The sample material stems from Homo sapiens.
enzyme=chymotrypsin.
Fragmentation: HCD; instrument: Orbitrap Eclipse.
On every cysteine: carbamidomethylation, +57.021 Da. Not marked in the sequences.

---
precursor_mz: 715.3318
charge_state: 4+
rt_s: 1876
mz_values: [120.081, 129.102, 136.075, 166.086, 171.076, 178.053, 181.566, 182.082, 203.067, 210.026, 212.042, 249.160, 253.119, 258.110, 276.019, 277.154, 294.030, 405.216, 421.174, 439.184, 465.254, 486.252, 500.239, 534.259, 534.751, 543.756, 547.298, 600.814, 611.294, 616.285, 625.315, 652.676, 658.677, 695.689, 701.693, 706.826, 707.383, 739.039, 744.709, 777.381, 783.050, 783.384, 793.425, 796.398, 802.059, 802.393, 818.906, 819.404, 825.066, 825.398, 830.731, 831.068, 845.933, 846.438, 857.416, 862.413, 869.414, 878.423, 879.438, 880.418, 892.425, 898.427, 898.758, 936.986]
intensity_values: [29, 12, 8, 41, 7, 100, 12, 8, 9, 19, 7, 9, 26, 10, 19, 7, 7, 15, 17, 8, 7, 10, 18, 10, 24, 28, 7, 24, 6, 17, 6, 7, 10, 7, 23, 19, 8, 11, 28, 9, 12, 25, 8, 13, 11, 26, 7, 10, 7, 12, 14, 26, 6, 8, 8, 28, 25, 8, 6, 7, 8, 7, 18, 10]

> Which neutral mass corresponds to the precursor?
2857.298 Da, from (m/z − 1.00728) × 4.

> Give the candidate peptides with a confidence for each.
RAGVYPERVGDKEKASETEEN(+0.98)GSDSF
P(correct): 85%
Runners-up: something else [15%]

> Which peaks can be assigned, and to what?
166.086 -> y_1+ +F; 253.119 -> y_2+ +S; 547.298 -> b_5+; 465.254 -> b_8++ +PER; 600.814 -> b_11++ +VGD; 793.425 -> b_14++ +KEK; 936.986 -> b_17++ +ASE; 658.677 -> b_18+++ +T; 701.693 -> b_19+++ +E; 744.709 -> b_20+++ +E; 783.050 -> b_21+++ +N(+0.98); 802.059 -> b_22+++ +G; 831.068 -> b_23+++ +S; 869.414 -> b_24+++ +D; 898.427 -> b_25+++ +S; 120.081 -> imm F; 136.075 -> imm Y; 783.384 -> b_21+++ 13C; 802.393 -> b_22+++ 13C; 898.758 -> b_25+++ 13C

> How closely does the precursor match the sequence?
theoretical_mz=715.3323; error=-0.7 ppm.

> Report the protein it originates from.
Dynamin-1 (DNM1, Q05193), residues 622 to 647.

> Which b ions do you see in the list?
b5, b8, b11, b14, b17, b18, b19, b20, b21, b22, b23, b24 and b25.

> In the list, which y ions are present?
y1 and y2.